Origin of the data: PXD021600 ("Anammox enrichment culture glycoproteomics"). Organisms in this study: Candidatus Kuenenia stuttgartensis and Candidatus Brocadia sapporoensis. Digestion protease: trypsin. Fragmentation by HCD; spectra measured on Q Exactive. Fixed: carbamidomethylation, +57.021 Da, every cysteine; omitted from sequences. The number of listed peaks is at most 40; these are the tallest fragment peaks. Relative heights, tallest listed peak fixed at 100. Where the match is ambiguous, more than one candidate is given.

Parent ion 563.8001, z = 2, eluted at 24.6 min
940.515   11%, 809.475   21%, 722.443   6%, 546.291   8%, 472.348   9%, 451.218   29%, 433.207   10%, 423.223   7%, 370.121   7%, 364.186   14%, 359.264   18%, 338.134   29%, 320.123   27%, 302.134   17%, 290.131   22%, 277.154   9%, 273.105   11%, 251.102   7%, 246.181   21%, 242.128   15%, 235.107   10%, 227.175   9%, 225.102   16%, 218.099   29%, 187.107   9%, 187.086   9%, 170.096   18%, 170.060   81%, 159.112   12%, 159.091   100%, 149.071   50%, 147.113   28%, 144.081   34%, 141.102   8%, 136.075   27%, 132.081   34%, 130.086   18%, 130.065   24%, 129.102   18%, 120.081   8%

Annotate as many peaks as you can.
129.102: y1-H2O, 130.086: y1-NH3, 136.075: Imm-Y, 147.113: y1, 159.091: Imm-W, 246.181: y2, 290.131: a2, 320.123: int. SSY-H2O, 338.134: int. SSY, 359.264: y3, 364.186: int. SYL, 451.218: int. SSYL, 472.348: y4, 722.443: y6, 809.475: y7, 940.515: y8

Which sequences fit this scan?
WMSSYLLVK
Estimated confidence: very strong
Alternatives: none

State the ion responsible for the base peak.
m/z 159.091, ion Imm-W, the immonium ion of tryptophan.

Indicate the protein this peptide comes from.
Rhamnogalacturonan lyase domain-containing protein (kustd1713, Q1PZE4, Kuenenia stuttgartiensis), residues 187 to 195 (not unique: other genes encoding it, 1).

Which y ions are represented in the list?
y1, y2, y3, y4, y6, y7 and y8.

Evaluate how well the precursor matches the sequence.
The m/z should be 563.8019 in theory, so the error is -3.2 ppm.